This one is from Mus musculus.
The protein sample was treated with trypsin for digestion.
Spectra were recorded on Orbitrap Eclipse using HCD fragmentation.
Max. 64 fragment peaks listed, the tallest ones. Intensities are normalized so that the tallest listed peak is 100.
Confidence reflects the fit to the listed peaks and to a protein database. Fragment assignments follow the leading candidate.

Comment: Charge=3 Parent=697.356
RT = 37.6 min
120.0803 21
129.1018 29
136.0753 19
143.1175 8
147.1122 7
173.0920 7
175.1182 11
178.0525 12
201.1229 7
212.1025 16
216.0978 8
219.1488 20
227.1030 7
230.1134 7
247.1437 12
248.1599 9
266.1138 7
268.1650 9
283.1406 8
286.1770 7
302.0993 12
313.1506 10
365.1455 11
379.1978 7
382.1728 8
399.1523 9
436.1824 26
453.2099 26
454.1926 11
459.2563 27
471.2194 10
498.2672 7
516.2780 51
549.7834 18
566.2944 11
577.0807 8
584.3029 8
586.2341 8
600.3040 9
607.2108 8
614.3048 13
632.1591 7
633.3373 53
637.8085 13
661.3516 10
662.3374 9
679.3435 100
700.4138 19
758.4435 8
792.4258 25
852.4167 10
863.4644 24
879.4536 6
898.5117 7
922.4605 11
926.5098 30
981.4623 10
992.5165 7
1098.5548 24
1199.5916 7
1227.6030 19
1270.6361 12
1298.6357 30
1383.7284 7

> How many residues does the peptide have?
It contains 18 residues.

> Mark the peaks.
147.1122,y1
248.1599,y2
459.2563,y4
516.2780,y5
679.3435,y6
792.4258,y7
863.4644,y8
992.5165,y9
922.4605,y16(2+)
247.1437,b2
700.4138,b6
926.5098,b8
1098.5548,b9
549.7834,b9(2+)
1227.6030,b10
614.3048,b10(2+)
1298.6357,b11
129.1018,y1-H2O
173.0920,y3-NH3(2+)
498.2672,y5-H2O
219.1488,a2
898.5117,a8
1270.6361,a11
212.1025,int(PN)
216.0978,int(NT)
227.1030,int(PE)
302.0993,int(ED(cam))
313.1506,int(PNT)
399.1523,int(PED(cam))
120.0803,imm F
136.0753,imm Y

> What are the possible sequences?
{"VFLRPSPED(cam)EAIYGPNTK": "fairly high, 85%"}

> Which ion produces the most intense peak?
m/z 679.3435 = y6; the last 6 residues (YGPNTK), charge 1+.

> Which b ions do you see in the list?
b2, b6, b8, b9, b10 and b11.

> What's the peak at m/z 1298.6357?
The signal at m/z 1298.6357 is annotated b11: the first 11 residues (VFLRPSPEDEA), charge 1+.